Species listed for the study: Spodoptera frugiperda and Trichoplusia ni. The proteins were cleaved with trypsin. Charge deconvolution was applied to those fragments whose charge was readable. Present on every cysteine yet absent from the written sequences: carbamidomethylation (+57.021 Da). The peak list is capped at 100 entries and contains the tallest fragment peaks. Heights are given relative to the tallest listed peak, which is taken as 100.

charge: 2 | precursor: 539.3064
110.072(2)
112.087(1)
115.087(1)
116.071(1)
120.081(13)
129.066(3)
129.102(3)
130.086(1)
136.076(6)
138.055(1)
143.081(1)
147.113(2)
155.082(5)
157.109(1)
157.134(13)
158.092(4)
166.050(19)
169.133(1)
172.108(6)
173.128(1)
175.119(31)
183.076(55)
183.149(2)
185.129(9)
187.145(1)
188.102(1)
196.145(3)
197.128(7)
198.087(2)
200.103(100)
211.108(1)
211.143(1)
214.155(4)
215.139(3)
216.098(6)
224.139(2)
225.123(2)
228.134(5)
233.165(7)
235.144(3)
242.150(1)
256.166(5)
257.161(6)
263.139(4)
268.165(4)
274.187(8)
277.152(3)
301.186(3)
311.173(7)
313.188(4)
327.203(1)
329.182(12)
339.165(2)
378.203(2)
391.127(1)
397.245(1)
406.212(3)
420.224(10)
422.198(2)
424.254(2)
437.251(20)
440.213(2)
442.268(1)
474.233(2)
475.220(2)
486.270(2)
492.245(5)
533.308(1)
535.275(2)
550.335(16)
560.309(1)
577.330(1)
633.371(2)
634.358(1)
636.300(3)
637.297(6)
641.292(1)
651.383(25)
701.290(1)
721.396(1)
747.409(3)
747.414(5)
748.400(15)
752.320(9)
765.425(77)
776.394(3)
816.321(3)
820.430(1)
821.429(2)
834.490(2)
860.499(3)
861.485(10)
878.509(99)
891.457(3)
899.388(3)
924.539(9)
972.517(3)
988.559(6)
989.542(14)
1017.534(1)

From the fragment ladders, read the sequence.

A precursor at m/z 539.3064 with charge 2+ means a neutral mass of 1076.598 Da.

y ladder from the C-terminus, baseline water + proton = 19.018:
y1 175.119: +156.101 = R
y2 274.187: +99.068 = V
y3 437.251: +163.064 = Y
y4 550.335: +113.084 = L/I
y5 651.383: +101.048 = T
y6 765.425: +114.042 = N
y7 878.509: +113.084 = L/I
Remaining mass between the last y ion and MH+: 199.10 = a gap, perhaps A + Q

b series, N-terminal end first, starting from the mass of a proton (1.007):
b2 200.103: +199.096 = a gap, perhaps A + Q
b3 313.188: +113.085 = L/I

That gives {199.096}LNTLYVR; these steps do not settle the rest. Each L may be isoleucine.

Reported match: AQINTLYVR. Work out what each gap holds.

199.096 = AQ (calculated 199.096)
The peptide's calculated mass is 1076.598 Da.

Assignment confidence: 99%
Fragment ions:
  175.119 y1
  274.187 y2
  437.251 y3
  550.335 y4
  651.383 y5
  765.425 y6
  878.509 y7
  200.103 b2
  313.188 b3
  157.109 y1-H2O
  158.092 y1-NH3
  257.161 y2-NH3
  420.224 y3-NH3
  533.308 y4-NH3
  633.371 y5-H2O
  634.358 y5-NH3
  747.414 y6-H2O
  748.400 y6-NH3
  860.499 y7-H2O
  861.485 y7-NH3
  988.559 y8-H2O
  989.542 y8-NH3
  183.076 b2-NH3
  172.108 a2
  187.145 int TL-CO
  188.102 int NT-CO
  197.128 int TL-H2O
  198.087 int NT-H2O
  214.155 int QI-CO
  215.139 int TL
  216.098 int NT
  228.134 int IN
  235.144 int YV-CO
  242.150 int QI
  263.139 int YV
  277.152 int LY
  311.173 int INT-H2O
  329.182 int INT
  378.203 int TLY
  442.268 int INTL
  492.245 int NTLY
  112.087 R-NH3 immonium
  136.076 Y immonium